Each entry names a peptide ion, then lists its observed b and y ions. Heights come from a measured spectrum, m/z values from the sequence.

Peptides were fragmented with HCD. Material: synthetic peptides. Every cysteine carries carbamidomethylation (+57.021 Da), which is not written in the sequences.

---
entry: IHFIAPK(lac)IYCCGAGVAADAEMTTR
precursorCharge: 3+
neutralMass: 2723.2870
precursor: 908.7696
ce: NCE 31
mz_values: [965.4357, 582.3398, 894.3986, 1023.4581, 1121.5255, 708.3345, 398.2187, 992.5928, 823.3615, 251.1503, 879.5087, 175.1190, 511.3027, 1249.5841, 1192.5626, 1155.6561, 276.1666, 508.2548, 1064.5040, 440.2580, 637.2974, 578.3317, 377.2143, 496.8000, 1315.6868, 483.2215, 679.3926, 254.6310, 596.7850, 447.7029, 785.3264, 1409.6147, 1237.5792, 658.3470, 880.4366, 802.3916, 1603.7760, 2045.9089]
intensity_values: [100, 59, 59, 52, 43, 38, 38, 30, 29, 29, 25, 20, 19, 17, 16, 15, 14, 14, 13, 12, 10, 10, 9, 7, 4, 3, 2, 1, 1, 1, 1, 1, 1, 1, 1, 1, 1, 1]
label: ["y9", "b5", "y8", "y18^2+", "y11", "y6", "b3", "b8", "y7", "b2", "b7", "y1", "b4", "y13", "y12", "b9", "y2", "y4", "y10", "b7^2+", "y5", "b9^2+", "y3", "b8^2+", "b10", "y9^2+", "b6", "y4^2+", "y12^2+", "y8^2+", "y15^2+", "y14", "y22^2+", "b10^2+", "b15^2+", "b13^2+", "b13", "y18"]

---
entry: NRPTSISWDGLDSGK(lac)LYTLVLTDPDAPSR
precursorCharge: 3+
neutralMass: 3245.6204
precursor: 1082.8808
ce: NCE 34
mz_values: [642.3206, 430.2408, 971.4792, 1070.5476, 858.3952, 1057.5061, 359.2037, 1284.6794, 1183.6317, 1342.6385, 669.3679, 1447.7427, 1486.6921, 757.3475, 271.1513, 1227.6117, 1686.8082, 175.1190, 756.3999, 942.4792, 1114.5276, 1560.8268, 1429.6707, 843.9077, 1799.8922, 900.4498, 556.2838, 469.2518, 545.2678, 262.1510, 321.6639, 1032.5052, 1962.9556, 1817.9644]
intensity_values: [100, 67, 29, 24, 20, 19, 13, 12, 12, 12, 10, 10, 9, 8, 7, 7, 6, 5, 5, 5, 5, 5, 4, 4, 3, 2, 2, 2, 1, 1, 1, 1, 1, 1]
label: ["y6", "y4", "y9", "y10", "y8", "b9", "y3", "y12", "y11", "b12", "b6", "y13", "b14", "y7", "b2", "b11", "b15", "y1", "b7", "b8", "b10", "y14", "b13", "b15^2+", "b16", "b16^2+", "b5", "b4", "y5", "y2", "y6^2+", "b18^2+", "b17", "y16"]

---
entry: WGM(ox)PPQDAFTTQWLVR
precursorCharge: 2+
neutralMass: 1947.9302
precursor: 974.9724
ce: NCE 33
mz_values: [779.9042, 1558.8013, 1461.7485, 1121.6102, 1236.6372, 175.1190, 1050.5731, 903.5047, 244.1080, 391.1435, 802.4570, 1364.6957, 731.3779, 573.3508, 701.4093, 274.1874, 387.2714, 488.1962]
intensity_values: [100, 53, 52, 50, 44, 36, 33, 31, 20, 20, 19, 19, 18, 15, 9, 8, 8, 2]
label: ["y13^2+", "y13", "y12", "y9", "y10", "y1", "y8", "y7", "b2", "b3", "y6", "y11", "y12^2+", "y4", "y5", "y2", "y3", "b4"]

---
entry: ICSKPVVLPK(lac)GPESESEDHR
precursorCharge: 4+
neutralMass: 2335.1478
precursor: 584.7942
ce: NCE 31
mz_values: [720.3235, 312.1779, 1142.4708, 175.1190, 571.7391, 859.3541, 643.2794, 480.5514, 671.7971, 721.3527, 772.3220, 427.2048, 556.2474, 322.1433, 430.1807, 518.2461, 1085.4495, 543.2283, 776.8655, 988.3967, 1342.5869, 924.4603, 988.5078, 386.6646, 522.2850, 497.7914, 258.1122, 362.4880, 330.1371, 156.5926, 1251.7130]
intensity_values: [100, 61, 33, 22, 19, 17, 17, 17, 17, 16, 14, 14, 14, 13, 10, 9, 7, 7, 6, 4, 4, 4, 3, 2, 2, 2, 2, 1, 1, 1, 1]
label: ["y12^2+", "y2", "y10", "y1", "y10^2+", "y7", "y5", "y12^3+", "y11^2+", "b19^3+", "y6", "y3", "y4", "y5^2+", "y7^2+", "y13^3+", "y9", "y9^2+", "y13^2+", "y8", "y11", "y16^2+", "y17^2+", "y6^2+", "b14^3+", "b9^2+", "y6^3+", "y9^3+", "y8^3+", "y2^2+", "b11"]

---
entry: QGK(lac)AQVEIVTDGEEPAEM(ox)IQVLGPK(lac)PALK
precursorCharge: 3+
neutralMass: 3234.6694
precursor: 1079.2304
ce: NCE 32
mz_values: [782.4771, 428.2867, 926.4942, 895.5612, 147.1128, 725.4556, 585.2991, 994.6295, 386.2034, 840.4737, 1025.5626, 1556.7439, 1171.0651, 1679.9401, 1122.6881, 684.3675, 813.4101, 1382.8076, 457.2405, 1235.7722, 407.2087, 260.1969, 1126.6102, 561.8477, 391.7422, 1241.6372, 1427.7013, 1256.1178, 1304.6442, 186.0873, 463.7507, 969.5162, 827.4020, 563.8088, 1057.5016, 513.2849, 1298.6587, 1582.8873, 904.9949, 448.2842, 1511.8502, 714.3542, 1404.7023]
intensity_values: [100, 81, 38, 36, 30, 22, 20, 20, 19, 17, 16, 15, 15, 14, 13, 13, 12, 10, 10, 9, 7, 6, 6, 5, 5, 5, 4, 4, 4, 3, 3, 3, 3, 3, 3, 2, 2, 2, 1, 1, 1, 1, 1]
label: ["y7", "y4", "b8", "y8", "y1", "y6", "b5", "y9", "b3", "y15^2+", "b9", "b14", "b21^2+", "y15", "y10", "b6", "b7", "y12", "b4", "y11", "b7^2+", "y2", "b10", "y10^2+", "y7^2+", "b11", "b13", "b23^2+", "b24^2+", "b2", "b8^2+", "y17^2+", "b15^2+", "b10^2+", "b19^2+", "b9^2+", "b12", "y14", "y16^2+", "y8^2+", "y13", "b13^2+", "b25^2+"]

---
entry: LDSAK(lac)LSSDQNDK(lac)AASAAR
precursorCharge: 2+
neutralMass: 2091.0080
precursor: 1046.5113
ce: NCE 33
mz_values: [1392.6350, 1505.7190, 1305.6029, 746.4155, 1103.5439, 1218.5709, 404.2252, 546.2994, 475.2623, 975.4854, 587.3035, 175.1190, 861.4424, 317.1932, 316.1503, 229.1183, 246.1561, 1705.8351, 387.1874, 700.3876, 1688.7974]
intensity_values: [100, 59, 44, 30, 29, 25, 25, 21, 21, 17, 17, 16, 11, 10, 10, 10, 8, 7, 5, 5, 2]
label: ["y13", "y14", "y12", "y7", "y10", "y11", "y4", "y6", "y5", "y9", "b5", "y1", "y8", "y3", "b3", "b2", "y2", "y15", "b4", "b6", "b15"]

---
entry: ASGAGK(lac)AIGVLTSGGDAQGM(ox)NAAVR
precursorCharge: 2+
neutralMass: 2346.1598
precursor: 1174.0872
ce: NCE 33
mz_values: [544.2725, 175.1190, 615.3097, 1619.7806, 1350.6067, 1463.6907, 933.4571, 1249.5590, 1162.5270, 728.3937, 734.3614, 530.3045, 345.2245, 1670.8344, 416.2616, 785.4152, 216.0979, 274.1874, 287.1350, 997.5677]
intensity_values: [100, 96, 87, 59, 45, 42, 40, 40, 38, 38, 36, 35, 32, 27, 25, 24, 21, 19, 16, 15]
label: ["b6", "y1", "b7", "y17", "y14", "y15", "y9", "y13", "y12", "b8", "y7", "y5", "y3", "b19", "y4", "b9", "b3", "y2", "b4", "b11"]

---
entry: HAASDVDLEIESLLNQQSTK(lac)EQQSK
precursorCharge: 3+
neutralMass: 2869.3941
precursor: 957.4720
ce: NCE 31
mz_values: [938.4214, 147.1128, 526.2563, 920.4683, 234.1448, 490.2620, 619.3046, 696.2947, 1051.5055, 469.7143, 1026.4977, 1263.6176, 1007.5004, 1493.7482, 209.1033, 504.2538, 634.2937, 1362.6516, 1031.5186, 405.1931, 868.4285, 690.8357, 105.0553, 362.2034, 581.2678, 1319.1356, 280.1404, 1145.5741, 1180.5481, 1603.8286, 804.3992, 1267.5801, 747.3777, 1490.7445, 910.4553, 1950.9403, 1252.6217, 1377.6605]
intensity_values: [100, 90, 81, 59, 58, 57, 49, 44, 43, 40, 36, 35, 33, 26, 26, 25, 25, 20, 18, 17, 12, 12, 11, 11, 9, 7, 7, 6, 6, 5, 5, 4, 4, 4, 3, 3, 3, 2]
label: ["b9", "y1", "b10^2+", "y7", "y2", "y4", "y5", "b7", "b10", "b9^2+", "b19^2+", "y10", "y8", "b14", "b2", "y8^2+", "b12^2+", "b24^2+", "y17^2+", "b8^2+", "b16^2+", "b13^2+", "b2^2+", "y3", "b6", "b23^2+", "b3", "y19^2+", "b11", "y13", "b15^2+", "b12", "b14^2+", "y12", "y15^2+", "b18", "y21^2+", "y11"]

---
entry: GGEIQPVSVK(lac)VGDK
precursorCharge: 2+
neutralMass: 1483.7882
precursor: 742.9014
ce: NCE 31
mz_values: [1000.5673, 244.0928, 357.1768, 115.0502, 804.4462, 618.3457, 418.2296, 319.1612, 485.2354, 1128.6259, 717.4141, 500.7873, 903.5146, 147.1128, 534.2902, 262.1397, 582.2882, 681.3566, 1241.7100, 402.7267, 768.3887, 452.2609]
intensity_values: [100, 83, 26, 25, 21, 16, 16, 11, 11, 8, 7, 6, 5, 4, 4, 2, 2, 2, 1, 1, 1, 1]
label: ["y9", "b3", "b4", "b2", "y7", "y5", "y4", "y3", "b5", "y10", "y6", "y9^2+", "y8", "y1", "b10^2+", "y2", "b6", "b7", "y11", "y7^2+", "b8", "y8^2+"]

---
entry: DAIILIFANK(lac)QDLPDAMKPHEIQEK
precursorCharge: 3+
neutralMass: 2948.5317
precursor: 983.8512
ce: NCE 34
mz_values: [300.1554, 413.2395, 880.4523, 1422.7046, 526.3235, 1156.0730, 1047.0203, 1082.5388, 1210.6249, 1650.8156, 187.0713, 1008.5472, 1212.6150, 1535.7887, 646.3406, 517.2980, 1139.5878, 147.1128, 404.2140, 711.8559, 1269.1571, 639.4076]
intensity_values: [100, 76, 55, 44, 34, 25, 17, 15, 14, 13, 12, 11, 10, 9, 8, 8, 7, 6, 6, 6, 5, 4]
label: ["b3", "b4", "y7", "y12", "b5", "y19^2+", "y17^2+", "y18^2+", "y10", "y14", "b2", "y8", "y20^2+", "y13", "y5", "y4", "y9", "y1", "y3", "y12^2+", "y21^2+", "b6"]

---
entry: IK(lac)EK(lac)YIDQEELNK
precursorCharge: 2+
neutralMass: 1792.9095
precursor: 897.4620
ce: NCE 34
mz_values: [314.2074, 1151.5579, 1480.7166, 875.4105, 988.4946, 443.2500, 1351.6740, 261.1557, 374.2398, 760.3835, 503.2824, 643.3661, 632.3250, 806.4294, 147.1128, 1680.8326, 1034.5404]
intensity_values: [100, 71, 68, 64, 64, 55, 50, 45, 30, 30, 28, 25, 23, 17, 14, 5, 4]
label: ["b2", "y9", "y11", "y7", "y8", "b3", "y10", "y2", "y3", "y6", "y4", "b4", "y5", "b5", "y1", "y12", "b7"]

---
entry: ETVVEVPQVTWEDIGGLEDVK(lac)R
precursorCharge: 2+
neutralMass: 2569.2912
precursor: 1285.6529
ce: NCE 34
mz_values: [1913.9603, 1058.5841, 945.5000, 1589.7805, 330.1660, 474.3035, 558.2770, 429.2344, 1173.6110, 1488.7329, 1302.6536, 589.3304, 231.0975, 175.1190, 1688.8490, 888.4785, 375.2350, 718.3730, 957.4838, 657.3454, 831.4570, 1816.9076, 882.4567, 1512.7217]
intensity_values: [100, 62, 53, 48, 45, 44, 42, 39, 32, 28, 26, 18, 17, 17, 14, 14, 12, 11, 8, 8, 5, 3, 3, 3]
label: ["y16", "y9", "y8", "y13", "b3", "y3", "b5", "b4", "y10", "y12", "y11", "y4", "b2", "y1", "y14", "y7", "y2", "y5", "y16^2+", "b6", "y6", "y15", "b8", "b13"]